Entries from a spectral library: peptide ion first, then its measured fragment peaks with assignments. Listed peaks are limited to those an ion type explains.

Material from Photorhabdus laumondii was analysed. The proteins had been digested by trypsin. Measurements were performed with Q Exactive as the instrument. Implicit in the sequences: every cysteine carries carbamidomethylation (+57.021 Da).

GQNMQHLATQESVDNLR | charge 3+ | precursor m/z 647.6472
158.093	5	a2+
169.061	38	b2-NH3+
175.119	17	y1+
186.088	52	b2+
212.103	5	int. TQ-H2O
230.114	15	int. TQ
251.151	8	int. HL
258.109	6	int. QE
283.104	10	b3-NH3+
288.203	6	y2+
300.131	13	b3+
374.148	5	int. QNM
397.166	7	int. MQH
402.247	36	y3+
471.737	11	y8-H2O++
482.724	5	b9-NH3++
491.235	5	b9++
500.249	5	y4-NH3+
511.207	12	int. NMQH
517.274	59	y4+
616.343	40	y5+
691.856	12	y12++
696.287	7	b6+
703.374	100	y6+
746.879	7	y13-H2O++
747.378	9	y13-NH3++
792.350	5	b7-NH3+
809.374	12	b7+
814.407	16	y7-H2O+
821.404	6	y14++
832.417	73	y7+
863.389	7	b8-NH3+
869.422	5	y15-H2O++
869.918	14	y15-NH3++
878.428	21	y15++
880.411	22	b8+
943.450	17	y8-NH3+
960.475	21	y8+
963.446	9	b9-H2O+
981.457	9	b9+
1061.524	25	y9+
1115.542	7	y10-NH3+
1132.561	26	y10+
1245.647	14	y11+
Confidence in the match: 99%

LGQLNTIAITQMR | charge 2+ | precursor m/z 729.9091
101.072	56	imm Q
143.118	8	a2+
157.134	15	int. IA-CO
171.113	17	b2+
175.119	18	y1+
185.129	11	int. IA
186.087	20	int. GQ
197.129	8	int. TI-H2O
214.155	8	int. QL-CO
215.139	6	int. TI
228.135	8	int. LN
242.150	8	int. QL
271.176	14	a3+
299.172	99	b3+
306.160	7	y2+
311.171	5	int. LNT-H2O
329.183	6	int. LNT
384.262	9	a4+
412.257	11	b4+
434.219	10	y3+
509.271	7	b5-NH3+
518.240	4	y4-NH3+
535.267	39	y4+
609.336	7	b6-H2O+
610.324	7	b6-NH3+
627.345	6	b6+
635.854	5	y11-H2O++
648.350	28	y5+
719.388	100	y6+
832.472	55	y7+
933.520	50	y8+
1029.553	9	y9-H2O+
1030.544	17	y9-NH3+
1047.563	85	y9+
1143.624	8	y10-NH3+
1160.646	36	y10+
Confidence in the match: 99%